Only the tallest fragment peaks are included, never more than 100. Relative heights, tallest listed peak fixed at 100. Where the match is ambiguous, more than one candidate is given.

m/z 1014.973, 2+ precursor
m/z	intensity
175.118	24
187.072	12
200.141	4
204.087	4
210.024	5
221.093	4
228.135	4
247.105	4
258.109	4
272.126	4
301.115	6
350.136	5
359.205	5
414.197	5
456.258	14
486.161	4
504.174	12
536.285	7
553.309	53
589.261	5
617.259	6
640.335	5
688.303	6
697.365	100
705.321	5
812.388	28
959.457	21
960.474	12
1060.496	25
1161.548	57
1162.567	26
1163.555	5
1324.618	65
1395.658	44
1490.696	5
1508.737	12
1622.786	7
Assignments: {"175.118": "y(1)", "359.205": "y(3)", "456.258": "y(4)", "553.309": "y(5)", "640.335": "y(6)", "697.365": "y(7)", "812.388": "y(8)", "959.457": "y(9)", "1060.496": "y(10)", "1161.548": "y(11)", "1324.618": "y(12)", "1395.658": "y(13)", "1508.737": "y(14)", "1622.786": "y(15)", "221.093": "b(2)", "705.321": "b(7)", "536.285": "y(5)-NH3", "504.174": "b(5)-NH3", "617.259": "b(6)-NH3", "688.303": "b(7)-NH3", "187.072": "GE internal", "200.141": "NL-CO internal", "228.135": "NL internal", "301.115": "GEN internal", "350.136": "YGE internal", "414.197": "GENL internal"}
What it could be:
1. GYGENLAYTTFN[Deamidated]GSPPPSR (high)
PTMs: deamidation on N12; Chemical formula: C90H129N23O31; Calculated mass: 2027.9225 Da; Share of listed intensity explained: 87%; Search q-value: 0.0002; Species: Dreissena polymorpha; Neutral mass: 2027.931 Da

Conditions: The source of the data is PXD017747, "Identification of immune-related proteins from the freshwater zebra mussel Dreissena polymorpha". Biological source: Dreissena polymorpha. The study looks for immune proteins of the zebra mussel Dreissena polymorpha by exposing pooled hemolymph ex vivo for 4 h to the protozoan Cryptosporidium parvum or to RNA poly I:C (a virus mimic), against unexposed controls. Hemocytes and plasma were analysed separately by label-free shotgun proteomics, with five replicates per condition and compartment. The protease here was trypsin. Instrument used: Q Exactive HF.